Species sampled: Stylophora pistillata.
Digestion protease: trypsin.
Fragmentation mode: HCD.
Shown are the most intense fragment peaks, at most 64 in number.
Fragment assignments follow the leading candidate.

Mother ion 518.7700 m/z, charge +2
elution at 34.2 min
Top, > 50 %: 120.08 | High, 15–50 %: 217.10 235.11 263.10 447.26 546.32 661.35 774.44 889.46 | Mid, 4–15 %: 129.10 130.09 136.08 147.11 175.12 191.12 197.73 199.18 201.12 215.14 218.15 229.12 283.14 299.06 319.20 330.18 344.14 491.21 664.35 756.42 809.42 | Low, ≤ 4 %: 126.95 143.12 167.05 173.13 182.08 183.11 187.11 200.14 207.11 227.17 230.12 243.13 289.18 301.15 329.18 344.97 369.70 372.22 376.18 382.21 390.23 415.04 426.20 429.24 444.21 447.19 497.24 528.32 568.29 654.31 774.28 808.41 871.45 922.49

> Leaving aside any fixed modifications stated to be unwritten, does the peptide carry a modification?
None.

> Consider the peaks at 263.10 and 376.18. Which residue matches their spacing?
The match is leucine or isoleucine (L/I): gap 113.08, residue mass 113.08.

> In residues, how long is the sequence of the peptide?
The peptide has 10 residues.

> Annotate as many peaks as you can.
147.11 y1 +K
218.15 y2 +A
319.20 y3 +T
390.23 y4 +A
447.26 y5 +G
546.32 y6 +V
661.35 y7 +D
774.44 y8 +L
889.46 y9 +D
263.10 b2 +FD
376.18 b3 +L
491.21 b4 +D
129.10 y1-H2O
130.09 y1-NH3
200.14 y2-H2O
201.12 y2-NH3
372.22 y4-H2O
429.24 y5-H2O
528.32 y6-H2O
756.42 y8-H2O
871.45 y9-H2O
235.11 a2
229.12 internal-DL
230.12 internal-GAT
301.15 internal-GATA
329.18 internal-VGAT
344.14 internal-DLD
120.08 F immonium

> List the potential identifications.
FDLDVGATAK, very strong

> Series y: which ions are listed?
y1, y2, y3, y4, y5, y6, y7, y8 and y9.

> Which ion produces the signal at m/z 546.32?
m/z 546.32, ion y6, the last 6 residues (VGATAK), charge 1+.

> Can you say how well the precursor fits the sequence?
Computed m/z 518.7691, giving +1.7 ppm error.